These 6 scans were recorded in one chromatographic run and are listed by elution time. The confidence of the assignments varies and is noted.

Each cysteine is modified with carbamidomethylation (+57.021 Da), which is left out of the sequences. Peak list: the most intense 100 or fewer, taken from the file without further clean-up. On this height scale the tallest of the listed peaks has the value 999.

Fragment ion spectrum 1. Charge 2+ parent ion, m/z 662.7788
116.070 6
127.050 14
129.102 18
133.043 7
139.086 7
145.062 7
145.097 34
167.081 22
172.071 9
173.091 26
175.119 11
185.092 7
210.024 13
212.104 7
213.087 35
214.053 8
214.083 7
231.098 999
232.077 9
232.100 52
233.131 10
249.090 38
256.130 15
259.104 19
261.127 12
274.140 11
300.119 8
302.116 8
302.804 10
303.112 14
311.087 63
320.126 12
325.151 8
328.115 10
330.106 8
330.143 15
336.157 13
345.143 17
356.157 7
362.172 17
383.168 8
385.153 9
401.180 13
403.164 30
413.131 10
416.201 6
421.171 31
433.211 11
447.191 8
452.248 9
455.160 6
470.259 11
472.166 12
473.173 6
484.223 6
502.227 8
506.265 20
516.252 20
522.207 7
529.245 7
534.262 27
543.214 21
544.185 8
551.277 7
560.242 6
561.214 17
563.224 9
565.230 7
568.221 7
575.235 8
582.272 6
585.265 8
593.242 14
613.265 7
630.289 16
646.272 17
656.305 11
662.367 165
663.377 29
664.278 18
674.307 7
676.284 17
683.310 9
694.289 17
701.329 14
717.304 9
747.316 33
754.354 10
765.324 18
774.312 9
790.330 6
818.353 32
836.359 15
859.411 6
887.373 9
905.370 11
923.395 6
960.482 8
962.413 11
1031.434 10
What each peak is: 127.050 (int(SG-H2O)); 133.043 (C(cam) immonium); 145.062 (int(SG)); 145.097 (a2); 172.071 (int(GN)); 173.091 (b2); 212.104 (int(NP)); 213.087 (y2-H2O); 231.098 (y2); 232.077 (int(CA)); 232.100 (y2 isotope); 233.131 (int(M(ox)L-CO)); 249.090 (int(TM(ox))); 256.130 (b3-H2O); 259.104 (int(SGN)); 261.127 (int(M(ox)L)); 274.140 (b3); 302.116 (int(ATM(ox)-H2O)); 303.112 (int(CAA)); 320.126 (int(ATM(ox))); 328.115 (y3-NH3); 330.143 (int(ASGN)); 345.143 (y3); 356.157 (int(SGNP)); 362.172 (int(TM(ox)L)); 403.164 (b4-H2O); 421.171 (b4); 433.211 (int(ATM(ox)L)); 470.259 (b5-CH4SO); 472.166 (y5-NH3); 473.173 (y5-NH3 isotope); 506.265 (a5); 516.252 (b5-H2O); 522.207 (int(TM(ox)LC)); 534.262 (b5); 543.214 (y6-NH3); 560.242 (y6); 613.265 (y7-H2O); 630.289 (b6-CH4SO); 676.284 (b6-H2O); 694.289 (b6); 701.329 (b7-CH4SO); 747.316 (b7-H2O); 765.324 (b7); 818.353 (b8-H2O); 836.359 (b8); 905.370 (b9-H2O); 923.395 (b9); 962.413 (b10-H2O)
Proposed peptide: TATM(ox)LCAASGNPD (99%)
Backbone bonds with an ion: 10 of 12; Cleavage: one end was not made by the enzyme

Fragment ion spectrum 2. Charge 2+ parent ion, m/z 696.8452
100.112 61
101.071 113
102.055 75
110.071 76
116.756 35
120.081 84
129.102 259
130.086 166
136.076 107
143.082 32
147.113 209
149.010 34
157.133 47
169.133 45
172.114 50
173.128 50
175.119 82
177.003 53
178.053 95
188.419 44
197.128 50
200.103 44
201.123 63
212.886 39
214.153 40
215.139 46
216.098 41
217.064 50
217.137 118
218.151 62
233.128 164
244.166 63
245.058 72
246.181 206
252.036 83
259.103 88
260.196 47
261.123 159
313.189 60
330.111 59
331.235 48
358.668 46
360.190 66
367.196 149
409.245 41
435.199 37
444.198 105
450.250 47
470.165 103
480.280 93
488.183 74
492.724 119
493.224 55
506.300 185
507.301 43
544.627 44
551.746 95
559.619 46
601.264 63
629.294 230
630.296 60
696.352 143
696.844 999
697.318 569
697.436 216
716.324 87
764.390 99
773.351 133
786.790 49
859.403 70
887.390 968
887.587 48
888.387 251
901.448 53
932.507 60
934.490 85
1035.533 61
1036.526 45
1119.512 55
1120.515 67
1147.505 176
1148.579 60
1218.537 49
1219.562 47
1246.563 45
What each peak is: 129.102 (y1-H2O); 130.086 (y1-NH3); 136.076 (Y immonium); 147.113 (y1); 173.128 (int(LS-CO)); 197.128 (int(IT-H2O)); 201.123 (int(LS)); 215.139 (int(IT)); 217.064 (a2); 233.128 (int(PY-CO)); 245.058 (b2); 246.181 (y2); 259.103 (int(SGN)); 261.123 (int(PY)); 360.190 (int(PYV)); 409.245 (y3); 506.300 (y4); 507.301 (y4 isotope); 629.294 (b6); 630.296 (b6 isotope); 696.844 (precursor++); 716.324 (b7); 764.390 (y7); 773.351 (b8); 887.390 (b9); 888.387 (b9 isotope); 934.490 (y9); 1035.533 (y10); 1119.512 (a11); 1120.515 (a11 isotope); 1147.505 (b11); 1246.563 (b12)
Proposed peptide: M(ox)D(-h2o)ITGLSGNPYVK (90%)
Backbone bonds with an ion: 10 of 12

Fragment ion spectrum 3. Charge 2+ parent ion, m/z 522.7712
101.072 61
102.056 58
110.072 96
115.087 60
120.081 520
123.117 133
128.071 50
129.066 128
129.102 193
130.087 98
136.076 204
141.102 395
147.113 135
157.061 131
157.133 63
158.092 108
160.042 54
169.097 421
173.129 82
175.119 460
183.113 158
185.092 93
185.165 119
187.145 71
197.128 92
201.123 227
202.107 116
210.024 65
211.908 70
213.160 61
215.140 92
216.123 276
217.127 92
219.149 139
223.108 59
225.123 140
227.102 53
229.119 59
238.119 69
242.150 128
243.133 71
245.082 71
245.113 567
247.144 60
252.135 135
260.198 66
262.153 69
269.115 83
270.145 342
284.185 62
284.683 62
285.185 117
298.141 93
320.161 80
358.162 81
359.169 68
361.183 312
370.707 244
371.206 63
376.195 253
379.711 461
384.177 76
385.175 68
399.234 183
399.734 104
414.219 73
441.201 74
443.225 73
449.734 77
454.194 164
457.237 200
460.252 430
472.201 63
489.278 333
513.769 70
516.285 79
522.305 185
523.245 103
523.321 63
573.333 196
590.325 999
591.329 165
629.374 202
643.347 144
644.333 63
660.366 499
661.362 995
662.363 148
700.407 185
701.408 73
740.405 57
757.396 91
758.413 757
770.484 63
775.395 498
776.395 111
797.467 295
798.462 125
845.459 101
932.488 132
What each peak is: 101.072 (Q immonium); 102.056 (E immonium); 129.066 (a1); 157.061 (b1); 158.092 (y1-NH3); 175.119 (y1); 242.150 (a2); 252.135 (b2-H2O); 270.145 (b2); 361.183 (y3); 385.175 (b3); 443.225 (y4-NH3); 454.194 (b4-H2O); 460.252 (y4); 472.201 (b4); 513.769 (precursor-H2O++); 573.333 (y5); 643.347 (y6-NH3); 660.366 (y6); 775.395 (y7); 776.395 (y7 isotope)
Proposed peptide: (fo)-QLDSIVGER (85%)
Backbone bonds with an ion: 7 of 8

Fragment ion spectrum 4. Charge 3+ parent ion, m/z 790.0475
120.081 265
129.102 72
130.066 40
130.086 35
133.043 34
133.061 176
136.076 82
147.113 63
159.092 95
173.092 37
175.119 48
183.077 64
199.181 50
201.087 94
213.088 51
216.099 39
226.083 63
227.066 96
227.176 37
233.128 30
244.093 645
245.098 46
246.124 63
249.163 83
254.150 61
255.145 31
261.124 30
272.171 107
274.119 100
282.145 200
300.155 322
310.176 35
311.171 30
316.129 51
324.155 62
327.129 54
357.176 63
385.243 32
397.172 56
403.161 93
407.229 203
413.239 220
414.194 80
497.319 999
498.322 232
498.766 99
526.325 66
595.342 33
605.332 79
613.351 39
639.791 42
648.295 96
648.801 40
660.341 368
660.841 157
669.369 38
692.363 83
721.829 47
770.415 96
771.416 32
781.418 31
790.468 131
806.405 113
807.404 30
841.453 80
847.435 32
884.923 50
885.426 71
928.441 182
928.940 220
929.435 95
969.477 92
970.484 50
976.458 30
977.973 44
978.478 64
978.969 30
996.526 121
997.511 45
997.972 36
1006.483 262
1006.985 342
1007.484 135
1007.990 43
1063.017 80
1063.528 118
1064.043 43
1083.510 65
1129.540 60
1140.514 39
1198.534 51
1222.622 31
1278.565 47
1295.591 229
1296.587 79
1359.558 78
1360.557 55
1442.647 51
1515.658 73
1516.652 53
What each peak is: no assignments
Proposed peptide: unidentified

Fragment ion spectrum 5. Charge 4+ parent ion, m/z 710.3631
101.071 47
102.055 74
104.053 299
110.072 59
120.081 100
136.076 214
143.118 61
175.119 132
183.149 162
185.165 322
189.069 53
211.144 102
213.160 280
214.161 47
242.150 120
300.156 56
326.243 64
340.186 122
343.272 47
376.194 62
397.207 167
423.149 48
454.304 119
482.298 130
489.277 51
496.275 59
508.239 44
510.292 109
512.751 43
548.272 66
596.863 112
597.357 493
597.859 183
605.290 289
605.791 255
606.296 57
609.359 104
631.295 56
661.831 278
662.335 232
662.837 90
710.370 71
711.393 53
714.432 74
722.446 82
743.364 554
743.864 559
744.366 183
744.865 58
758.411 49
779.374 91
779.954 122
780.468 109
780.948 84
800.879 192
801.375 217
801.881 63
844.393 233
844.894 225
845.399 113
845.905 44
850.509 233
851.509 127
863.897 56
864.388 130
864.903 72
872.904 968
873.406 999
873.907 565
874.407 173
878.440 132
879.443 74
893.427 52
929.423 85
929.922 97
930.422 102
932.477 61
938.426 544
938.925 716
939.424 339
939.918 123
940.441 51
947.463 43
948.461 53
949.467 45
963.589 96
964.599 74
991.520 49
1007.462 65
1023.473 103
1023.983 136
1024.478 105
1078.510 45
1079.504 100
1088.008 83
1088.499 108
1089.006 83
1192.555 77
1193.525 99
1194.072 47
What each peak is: 101.071 (Q immonium); 102.055 (E immonium); 104.053 (M immonium); 136.076 (Y immonium); 175.119 (y1); 183.149 (int(PL-CO)); 185.165 (a2); 189.069 (int(MG)); 211.144 (int(PL)); 213.160 (b2); 214.161 (b2 isotope); 242.150 (int(LQ)); 300.156 (int(LEG)); 326.243 (b3); 340.186 (int(PLE)); 397.207 (int(PLEG)); 423.149 (int(GSDY)); 454.304 (b4); 510.292 (int(PLEGI)); 512.751 (y8++); 548.272 (y9++); 605.290 (y10++); 605.791 (y10++ isotope); 606.296 (y10++ 2nd isotope); 631.295 (y5-NH3); 661.831 (y11++); 662.335 (y11++ isotope); 662.837 (y11++ 2nd isotope); 743.364 (y12++); 743.864 (y12++ isotope); 744.366 (y12++ 2nd isotope); 744.865 (y12++ 3rd isotope); 800.879 (y13++); 801.375 (y13++ isotope); 801.881 (y13++ 2nd isotope); 844.393 (y14++); 844.894 (y14++ isotope); 845.399 (y14++ 2nd isotope); 845.905 (y14++ 3rd isotope); 850.509 (b8); 851.509 (b8 isotope); 863.897 (y15-H2O++); 864.388 (y15-NH3++); 872.904 (y15++); 873.406 (y15++ isotope); 873.907 (y15++ 2nd isotope); 874.407 (y15++ 3rd isotope); 893.427 (y7-NH3); 929.423 (y16-H2O++); 929.922 (y16-H2O++ isotope); 930.422 (y16-H2O++ 2nd isotope); 938.426 (y16++); 938.925 (y16++ isotope); 939.424 (y16++ 2nd isotope); 939.918 (y16++ 3rd isotope); 963.589 (b9); 964.599 (b9 isotope); 1007.462 (y8-NH3); 1023.473 (y18++); 1023.983 (y18++ isotope); 1024.478 (y18++ 2nd isotope); 1078.510 (y9-NH3); 1088.008 (y19++); 1192.555 (y10-NH3)
Proposed peptide: VILQPLEGIMGSDYINANYVD(-h2o)GYRR (85%)
Backbone bonds with an ion: 16 of 24

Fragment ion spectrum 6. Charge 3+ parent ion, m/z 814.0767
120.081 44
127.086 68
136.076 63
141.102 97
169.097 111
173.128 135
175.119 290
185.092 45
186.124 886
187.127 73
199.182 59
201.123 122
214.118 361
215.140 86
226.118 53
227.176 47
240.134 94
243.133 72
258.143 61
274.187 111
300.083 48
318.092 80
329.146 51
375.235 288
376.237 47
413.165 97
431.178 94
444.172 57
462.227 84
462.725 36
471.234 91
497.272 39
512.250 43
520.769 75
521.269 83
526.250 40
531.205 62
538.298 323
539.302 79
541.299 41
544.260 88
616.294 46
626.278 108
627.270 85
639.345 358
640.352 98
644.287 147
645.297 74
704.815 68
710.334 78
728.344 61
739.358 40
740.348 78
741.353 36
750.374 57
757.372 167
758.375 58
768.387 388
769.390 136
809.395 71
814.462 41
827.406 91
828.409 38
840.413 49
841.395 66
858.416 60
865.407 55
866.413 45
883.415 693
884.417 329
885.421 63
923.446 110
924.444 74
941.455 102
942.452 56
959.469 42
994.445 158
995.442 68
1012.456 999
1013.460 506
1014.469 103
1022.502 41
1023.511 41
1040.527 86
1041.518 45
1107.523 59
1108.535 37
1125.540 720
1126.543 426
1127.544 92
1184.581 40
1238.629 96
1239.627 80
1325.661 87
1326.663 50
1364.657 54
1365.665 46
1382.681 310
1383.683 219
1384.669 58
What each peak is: 136.076 (Y immonium); 173.128 (int(SL-CO)); 175.119 (y1); 186.124 (a2); 187.127 (a2 isotope); 199.182 (int(LL-CO)); 201.123 (int(SL)); 214.118 (b2); 215.140 (int(LT)); 227.176 (int(LL)); 240.134 (int(TVG-H2O)); 243.133 (int(LE)); 258.143 (int(TVG)); 274.187 (y2); 300.083 (int(DDS-H2O)); 318.092 (int(DDS)); 329.146 (b3); 375.235 (y3); 376.237 (y3 isotope); 431.178 (int(DDSL)); 444.172 (b4); 521.269 (y4-NH3); 531.205 (b5); 538.298 (y4); 539.302 (y4 isotope); 616.294 (a6); 626.278 (b6-H2O); 639.345 (y5); 640.352 (y5 isotope); 644.287 (b6); 739.358 (b7-H2O); 740.348 (b7-NH3); 741.353 (b7-NH3 isotope); 750.374 (y6-H2O); 757.372 (b7); 758.375 (b7 isotope); 768.387 (y6); 769.390 (y6 isotope); 840.413 (b8-H2O); 841.395 (b8-NH3); 858.416 (b8); 865.407 (y7-H2O); 866.413 (y7-H2O isotope); 883.415 (y7); 884.417 (y7 isotope); 885.421 (y7 2nd isotope); 941.455 (b9-H2O); 942.452 (b9-H2O isotope); 959.469 (b9); 994.445 (y8-H2O); 995.442 (y8-H2O isotope); 1012.456 (y8); 1013.460 (y8 isotope); 1014.469 (y8 2nd isotope); 1040.527 (b10-H2O); 1041.518 (b10-NH3); 1107.523 (y9-H2O); 1108.535 (y9-H2O isotope); 1125.540 (y9); 1126.543 (y9 isotope); 1127.544 (y9 2nd isotope); 1184.581 (b12-H2O); 1238.629 (y10); 1239.627 (y10 isotope); 1325.661 (y11); 1326.663 (y11 isotope); 1364.657 (y12-H2O); 1365.665 (y12-H2O isotope); 1382.681 (y12); 1383.683 (y12 isotope)
Proposed peptide: NVDDSLLTTVGSLLEDETYTVR (99%)
Backbone bonds with an ion: 20 of 21; Cleavage: one end was not made by the enzyme

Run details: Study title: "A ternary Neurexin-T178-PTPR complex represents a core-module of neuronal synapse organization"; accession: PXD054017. Species listed for the study: Mus musculus and Rattus norvegicus. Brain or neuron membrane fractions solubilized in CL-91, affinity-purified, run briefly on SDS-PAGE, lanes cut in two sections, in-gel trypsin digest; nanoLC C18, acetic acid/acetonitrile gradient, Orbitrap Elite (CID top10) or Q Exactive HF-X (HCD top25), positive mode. The peptides result from digestion with trypsin.